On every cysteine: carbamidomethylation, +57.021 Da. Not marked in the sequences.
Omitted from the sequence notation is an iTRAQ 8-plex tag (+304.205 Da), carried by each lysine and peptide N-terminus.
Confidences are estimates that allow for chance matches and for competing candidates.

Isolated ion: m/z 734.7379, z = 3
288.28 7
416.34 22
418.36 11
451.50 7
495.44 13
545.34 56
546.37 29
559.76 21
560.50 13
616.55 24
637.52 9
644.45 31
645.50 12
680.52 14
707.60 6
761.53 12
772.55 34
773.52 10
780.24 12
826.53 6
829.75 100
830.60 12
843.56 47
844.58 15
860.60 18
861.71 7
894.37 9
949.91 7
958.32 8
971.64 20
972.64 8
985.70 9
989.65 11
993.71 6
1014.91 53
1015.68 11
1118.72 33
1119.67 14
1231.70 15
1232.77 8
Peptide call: LQSQVEELQAQVEQLR
Certainty: almost certain
Other contenders: none
Modified residues: only the fixed ones
Monoisotopic mass: 2201.1959 Da
Precursor error: -1.8 ppm
Matched intensity: 82%
Cleavages seen: 13 of 15
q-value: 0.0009
From protein: Similar to paraneoplastic antigen (Predicted) (Cdr2l, A6HKM0)
Position in protein: 122-137
Measured neutral mass: 2201.192 Da
Explained peaks:
y(2)+	288.28
y(3)+	416.34
y(4)+	545.34
y(5)+	644.45
y(6)+	772.55
y(7)+	843.56
y(8)+	971.64
b(1)+	418.36
b(4)+	761.53
b(5)+	860.60
b(6)+	989.65
b(6)++	495.44
b(7)+	1118.72
b(8)+	1231.70
b(8)++	616.55
b(9)++	680.52
b(11)++	780.24
b(12)++	829.75
b(13)++	894.37
b(14)++	958.32
b(15)++	1014.91
y(7)-NH3+	826.53
y(5)+ isotope	645.50
y(6)+ isotope	773.52
y(7)+ isotope	844.58
b(5)+ isotope	861.71
b(7)+ isotope	1119.67
b(8)+ isotope	1232.77

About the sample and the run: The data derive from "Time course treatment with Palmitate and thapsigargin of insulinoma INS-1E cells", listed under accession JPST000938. Organism: Rattus rattus. Conditions of this sample: material: INS-1E insulinoma cells; strain: INS-1E. The proteins underwent trypsin digestion. The spectra come from LTQ Orbitrap Velos, and fragmentation was by CID. MS2 resolution: low (0.5 m/z tolerance).